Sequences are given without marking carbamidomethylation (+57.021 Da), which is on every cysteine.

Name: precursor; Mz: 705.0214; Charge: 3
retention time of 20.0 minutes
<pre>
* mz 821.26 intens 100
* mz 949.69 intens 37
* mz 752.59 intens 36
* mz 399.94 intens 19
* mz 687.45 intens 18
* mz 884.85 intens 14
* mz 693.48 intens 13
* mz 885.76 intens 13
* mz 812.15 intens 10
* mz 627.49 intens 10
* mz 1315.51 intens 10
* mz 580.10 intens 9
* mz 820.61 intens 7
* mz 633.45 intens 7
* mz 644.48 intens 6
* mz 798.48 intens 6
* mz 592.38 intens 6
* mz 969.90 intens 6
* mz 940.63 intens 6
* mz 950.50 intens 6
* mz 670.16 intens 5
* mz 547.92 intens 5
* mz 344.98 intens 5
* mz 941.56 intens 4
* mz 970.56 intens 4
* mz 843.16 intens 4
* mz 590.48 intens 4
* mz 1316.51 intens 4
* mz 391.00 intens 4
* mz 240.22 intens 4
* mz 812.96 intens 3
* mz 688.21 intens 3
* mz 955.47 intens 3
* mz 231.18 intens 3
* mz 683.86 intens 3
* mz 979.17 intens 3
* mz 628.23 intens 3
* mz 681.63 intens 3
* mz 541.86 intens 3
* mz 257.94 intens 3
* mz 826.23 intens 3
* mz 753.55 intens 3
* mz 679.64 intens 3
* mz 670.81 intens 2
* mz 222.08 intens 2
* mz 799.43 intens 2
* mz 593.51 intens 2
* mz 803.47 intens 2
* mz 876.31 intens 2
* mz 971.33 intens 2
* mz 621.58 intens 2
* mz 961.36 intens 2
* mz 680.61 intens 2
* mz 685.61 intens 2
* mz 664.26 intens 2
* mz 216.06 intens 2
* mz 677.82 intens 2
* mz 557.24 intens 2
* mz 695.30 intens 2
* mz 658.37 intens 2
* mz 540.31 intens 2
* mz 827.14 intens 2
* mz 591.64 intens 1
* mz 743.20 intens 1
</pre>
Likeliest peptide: SQEKHSEEMNDQLLIRR 0.99
Backbone bonds with an ion: 8 of 16
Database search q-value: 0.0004
Residues whose order the peaks leave open: S1-Q2, S6-E7, M9-D11, Q12-R16
Ions assigned: 216.06 b2 | 344.98 b3 | 399.94 y6++ | 580.10 y9++ | 627.49 y15-H2O+++ | 644.48 y10++ | 752.59 y12++ | 798.48 y6 | 799.43 y6 M+1 | 812.15 y13-H2O++ or y13-NH3++ | 821.26 y13++ | 826.23 b7 | 827.14 b7 M+1 | 884.85 y14++ | 949.69 y15++ | 955.47 b8 | 969.90 b16++ | 1315.51 b11 | 1316.51 b11 M+1

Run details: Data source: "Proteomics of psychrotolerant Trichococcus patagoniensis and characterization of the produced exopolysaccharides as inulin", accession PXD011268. In terms of species, the sample is from Trichococcus patagoniensis. Conditions of this sample: strain: DSM 18806T; material: cells; treatment: growth at 30 °C; extract: French press lysate, in-gel tryptic digest; fraction: gel slice b. Digestion protease: trypsin. Instrument and fragmentation method: LTQ Orbitrap, CID. Expect fragment mass errors of up to 0.5 m/z.